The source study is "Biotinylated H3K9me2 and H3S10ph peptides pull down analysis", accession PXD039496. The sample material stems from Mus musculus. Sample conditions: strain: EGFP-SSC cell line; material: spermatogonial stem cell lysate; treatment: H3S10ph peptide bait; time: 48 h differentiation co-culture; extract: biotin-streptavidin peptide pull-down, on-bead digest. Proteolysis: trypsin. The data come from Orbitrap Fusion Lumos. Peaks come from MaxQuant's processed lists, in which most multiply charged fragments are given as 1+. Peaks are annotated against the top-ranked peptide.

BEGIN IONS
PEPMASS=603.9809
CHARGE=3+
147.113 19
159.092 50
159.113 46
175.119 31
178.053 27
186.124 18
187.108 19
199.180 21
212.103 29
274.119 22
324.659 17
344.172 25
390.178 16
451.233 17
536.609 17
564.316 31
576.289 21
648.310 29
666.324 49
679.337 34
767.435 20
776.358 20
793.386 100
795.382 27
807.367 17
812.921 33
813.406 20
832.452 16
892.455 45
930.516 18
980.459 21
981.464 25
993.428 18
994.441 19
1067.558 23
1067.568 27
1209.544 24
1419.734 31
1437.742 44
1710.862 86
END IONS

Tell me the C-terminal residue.
K, that is, lysine.

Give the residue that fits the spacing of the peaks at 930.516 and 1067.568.
That is a gap of 137.052, so it matches histidine (H) (residue mass 137.059).

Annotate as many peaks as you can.
y1	147.113
W immonium	159.092
a2	159.113
b2	187.108
y6	767.435
y7	930.516
y8	1067.568
y11-18	1419.734
y11	1437.742
y13	1710.862

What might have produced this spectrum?
VSWELQHYHQLLEK
How sure: very high

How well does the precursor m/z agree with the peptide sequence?
Against the calculated m/z of 603.9809, the error is -0.1 ppm.